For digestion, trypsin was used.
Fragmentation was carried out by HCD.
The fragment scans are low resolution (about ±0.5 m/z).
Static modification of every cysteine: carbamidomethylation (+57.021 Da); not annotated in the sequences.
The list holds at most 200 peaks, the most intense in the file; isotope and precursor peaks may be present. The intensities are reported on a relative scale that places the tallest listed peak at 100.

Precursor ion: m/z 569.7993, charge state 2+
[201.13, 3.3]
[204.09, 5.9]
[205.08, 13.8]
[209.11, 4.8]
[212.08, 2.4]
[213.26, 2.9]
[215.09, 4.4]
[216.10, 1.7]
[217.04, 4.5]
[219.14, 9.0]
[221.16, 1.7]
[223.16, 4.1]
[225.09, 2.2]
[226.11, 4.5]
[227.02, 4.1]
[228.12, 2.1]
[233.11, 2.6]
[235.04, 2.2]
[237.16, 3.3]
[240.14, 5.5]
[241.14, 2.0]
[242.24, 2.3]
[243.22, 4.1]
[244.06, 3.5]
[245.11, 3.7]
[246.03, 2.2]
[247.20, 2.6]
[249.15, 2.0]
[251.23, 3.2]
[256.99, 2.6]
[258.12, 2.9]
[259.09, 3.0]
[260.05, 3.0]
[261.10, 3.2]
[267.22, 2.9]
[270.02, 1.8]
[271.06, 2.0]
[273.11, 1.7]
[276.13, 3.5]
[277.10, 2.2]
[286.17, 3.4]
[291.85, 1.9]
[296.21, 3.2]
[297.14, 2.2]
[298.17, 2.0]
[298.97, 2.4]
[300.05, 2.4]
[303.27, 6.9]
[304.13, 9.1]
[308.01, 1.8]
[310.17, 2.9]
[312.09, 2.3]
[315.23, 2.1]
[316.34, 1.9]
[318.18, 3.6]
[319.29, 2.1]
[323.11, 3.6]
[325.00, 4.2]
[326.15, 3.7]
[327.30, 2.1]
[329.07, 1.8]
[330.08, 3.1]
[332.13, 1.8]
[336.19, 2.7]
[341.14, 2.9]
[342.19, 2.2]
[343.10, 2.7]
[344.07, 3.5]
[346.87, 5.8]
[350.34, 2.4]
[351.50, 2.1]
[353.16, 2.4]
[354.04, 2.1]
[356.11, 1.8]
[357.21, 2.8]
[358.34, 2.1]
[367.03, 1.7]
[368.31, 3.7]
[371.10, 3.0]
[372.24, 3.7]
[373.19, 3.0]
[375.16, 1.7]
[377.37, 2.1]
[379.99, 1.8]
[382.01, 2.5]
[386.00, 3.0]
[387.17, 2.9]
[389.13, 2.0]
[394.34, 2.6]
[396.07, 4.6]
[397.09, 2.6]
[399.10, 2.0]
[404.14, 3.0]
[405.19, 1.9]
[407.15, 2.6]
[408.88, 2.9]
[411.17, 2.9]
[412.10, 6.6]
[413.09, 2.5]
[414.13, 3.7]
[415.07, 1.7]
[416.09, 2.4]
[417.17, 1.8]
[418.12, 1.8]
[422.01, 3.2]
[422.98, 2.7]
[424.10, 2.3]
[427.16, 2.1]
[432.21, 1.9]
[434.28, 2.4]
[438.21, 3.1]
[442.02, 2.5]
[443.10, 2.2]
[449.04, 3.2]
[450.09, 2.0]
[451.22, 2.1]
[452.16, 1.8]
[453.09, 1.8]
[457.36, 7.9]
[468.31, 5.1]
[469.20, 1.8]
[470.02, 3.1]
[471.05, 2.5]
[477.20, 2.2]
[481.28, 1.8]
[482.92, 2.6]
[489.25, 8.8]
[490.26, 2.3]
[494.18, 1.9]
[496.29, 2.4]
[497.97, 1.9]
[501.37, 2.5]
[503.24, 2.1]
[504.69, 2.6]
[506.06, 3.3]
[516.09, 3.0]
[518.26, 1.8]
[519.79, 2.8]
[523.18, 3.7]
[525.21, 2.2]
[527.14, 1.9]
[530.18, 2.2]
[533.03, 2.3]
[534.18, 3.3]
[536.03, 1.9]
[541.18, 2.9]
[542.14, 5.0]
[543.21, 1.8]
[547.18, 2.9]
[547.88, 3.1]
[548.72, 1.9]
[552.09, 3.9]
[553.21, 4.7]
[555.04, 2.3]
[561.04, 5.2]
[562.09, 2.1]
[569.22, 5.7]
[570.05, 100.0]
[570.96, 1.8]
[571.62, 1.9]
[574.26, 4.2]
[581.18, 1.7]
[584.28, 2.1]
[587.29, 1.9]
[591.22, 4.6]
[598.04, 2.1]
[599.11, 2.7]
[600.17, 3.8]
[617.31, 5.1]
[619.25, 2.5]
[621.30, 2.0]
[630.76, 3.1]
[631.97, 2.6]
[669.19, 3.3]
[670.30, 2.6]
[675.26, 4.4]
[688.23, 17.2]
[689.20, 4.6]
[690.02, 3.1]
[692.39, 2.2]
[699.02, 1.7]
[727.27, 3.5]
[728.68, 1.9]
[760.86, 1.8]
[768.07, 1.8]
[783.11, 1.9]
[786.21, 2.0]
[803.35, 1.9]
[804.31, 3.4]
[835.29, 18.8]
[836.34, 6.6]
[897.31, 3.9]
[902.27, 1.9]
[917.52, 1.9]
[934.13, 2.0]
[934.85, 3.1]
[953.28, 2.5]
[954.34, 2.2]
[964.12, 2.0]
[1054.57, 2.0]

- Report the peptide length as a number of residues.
  11 amino acid residues.

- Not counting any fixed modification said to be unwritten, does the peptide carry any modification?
  No modifications to list.

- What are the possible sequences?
  GFVFAQGEVGK
Certainty: confident

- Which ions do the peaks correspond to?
  y8 = 835.29; y7 = 688.23; b2 = 205.08; b3 = 304.13; y5 = 489.25; y3 = 303.27; y2 = 204.09; y6 = 617.31; y7 isotope = 689.20; a3 = 276.13; y5 isotope = 490.26; b4 = 451.22; y4 = 432.21

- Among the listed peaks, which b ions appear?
  b2, b3 and b4.

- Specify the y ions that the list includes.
  y2, y3, y4, y5, y6, y7 and y8.